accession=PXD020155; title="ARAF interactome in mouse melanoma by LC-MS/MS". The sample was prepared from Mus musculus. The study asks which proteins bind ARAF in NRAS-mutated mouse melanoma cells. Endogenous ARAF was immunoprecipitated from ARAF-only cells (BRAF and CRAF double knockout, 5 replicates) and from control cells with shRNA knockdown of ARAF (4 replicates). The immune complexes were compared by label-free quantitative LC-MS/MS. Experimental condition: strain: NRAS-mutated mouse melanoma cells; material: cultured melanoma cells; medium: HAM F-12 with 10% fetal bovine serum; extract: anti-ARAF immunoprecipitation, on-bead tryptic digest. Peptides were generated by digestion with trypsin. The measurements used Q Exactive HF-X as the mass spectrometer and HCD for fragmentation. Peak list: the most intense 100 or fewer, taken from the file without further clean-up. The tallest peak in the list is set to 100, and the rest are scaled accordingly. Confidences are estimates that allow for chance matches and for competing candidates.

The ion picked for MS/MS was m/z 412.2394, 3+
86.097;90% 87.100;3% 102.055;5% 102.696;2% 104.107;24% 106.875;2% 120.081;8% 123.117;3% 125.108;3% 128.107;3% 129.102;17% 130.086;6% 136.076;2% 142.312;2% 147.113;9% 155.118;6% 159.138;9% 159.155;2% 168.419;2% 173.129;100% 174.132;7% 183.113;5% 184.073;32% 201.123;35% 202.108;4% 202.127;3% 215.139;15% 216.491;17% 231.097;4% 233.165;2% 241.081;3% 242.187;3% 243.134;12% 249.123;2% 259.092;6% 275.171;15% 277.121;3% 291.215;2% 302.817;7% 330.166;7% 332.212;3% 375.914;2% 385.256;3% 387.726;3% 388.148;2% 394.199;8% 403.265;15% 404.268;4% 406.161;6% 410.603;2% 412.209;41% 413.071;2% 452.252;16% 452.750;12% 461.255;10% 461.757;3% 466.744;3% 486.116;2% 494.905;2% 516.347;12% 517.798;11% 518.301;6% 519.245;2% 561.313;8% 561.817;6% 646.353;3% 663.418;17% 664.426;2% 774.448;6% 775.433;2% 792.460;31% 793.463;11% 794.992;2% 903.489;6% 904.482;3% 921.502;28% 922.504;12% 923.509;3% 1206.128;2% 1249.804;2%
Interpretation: LSLEEFIKGAK - almost certain
Formula: C57H95N13O17
Precursor mass error: -0.4 ppm
Intensity explained: 75%
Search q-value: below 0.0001
Species: Mus musculus
Peak identities:
86.097  immonium L/I
87.100  immonium L/I iso1
102.055  immonium E
120.081  immonium F
129.102  y1-H2O
130.086  y1-NH3
147.113  y1
173.129  a2
174.132  a2 iso1
183.113  b2-H2O
201.123  b2
202.127  b2 iso1
215.139  LE-CO internal
231.097  EE-CO internal
241.081  EE-H2O internal
242.187  IK internal
243.134  LE internal
259.092  EE internal
275.171  y3
330.166  SLE internal
332.212  y6++
385.256  y4-H2O
387.726  y7-H2O++
388.148  EEF-H2O internal
403.265  y4
404.268  y4 iso1
406.161  EEF internal
452.252  y8-H2O++
452.750  y8-H2O++ iso1
461.255  y8++
461.757  y8++ iso1
516.347  y5
517.798  y9++
518.301  y9++ iso1
519.245  LEEF internal
561.313  y10++
561.817  y10++ iso1
663.418  y6
664.426  y6 iso1
774.448  y7-H2O
775.433  y7-NH3
792.460  y7
793.463  y7 iso1
903.489  y8-H2O
921.502  y8
922.504  y8 iso1
923.509  y8 iso2